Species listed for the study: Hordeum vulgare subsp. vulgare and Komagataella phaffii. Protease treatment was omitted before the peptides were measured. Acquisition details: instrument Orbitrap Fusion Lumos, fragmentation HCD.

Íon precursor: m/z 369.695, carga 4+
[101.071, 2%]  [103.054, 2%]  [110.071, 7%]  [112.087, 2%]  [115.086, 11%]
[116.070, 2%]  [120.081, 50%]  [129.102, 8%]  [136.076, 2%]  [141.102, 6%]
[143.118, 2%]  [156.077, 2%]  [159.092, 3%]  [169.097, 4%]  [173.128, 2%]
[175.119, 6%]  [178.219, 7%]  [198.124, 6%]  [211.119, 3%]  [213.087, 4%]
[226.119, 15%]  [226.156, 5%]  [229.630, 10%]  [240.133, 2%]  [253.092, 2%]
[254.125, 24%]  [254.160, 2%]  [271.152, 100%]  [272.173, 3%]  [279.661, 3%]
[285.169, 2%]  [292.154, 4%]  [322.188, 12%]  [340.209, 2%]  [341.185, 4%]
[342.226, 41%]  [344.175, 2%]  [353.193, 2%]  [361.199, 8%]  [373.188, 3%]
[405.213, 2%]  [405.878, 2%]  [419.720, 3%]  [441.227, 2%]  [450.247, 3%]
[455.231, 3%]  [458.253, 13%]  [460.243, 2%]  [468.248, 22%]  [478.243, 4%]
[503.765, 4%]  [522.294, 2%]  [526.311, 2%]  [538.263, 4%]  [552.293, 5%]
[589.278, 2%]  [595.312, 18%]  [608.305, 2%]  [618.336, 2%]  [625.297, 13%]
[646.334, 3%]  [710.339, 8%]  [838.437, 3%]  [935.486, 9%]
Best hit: FPQPAPKDHPWR, near certain
Molecular formula: C70H98N20O16
Calculated mass: 1474.7470 Da
Cleavages seen: 9 of 11
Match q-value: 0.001
Observed mass: 1474.751 Da
Annotated peaks:
101.07: Q immonium
110.07: H immonium
112.09: R-NH3 immonium
120.08: F immonium
159.09: W immonium
175.12: y1
229.63: y3^2
341.19: int PKD
344.18: y2-NH3
361.20: y2
373.19: b3
419.72: y6^2
441.23: b8^2
458.25: y3
468.25: y7^2
478.24: int PKDH
503.77: y8^2
552.29: y9^2
595.31: y4
646.33: int PAPKDH
710.34: y5
838.44: y6
935.49: y7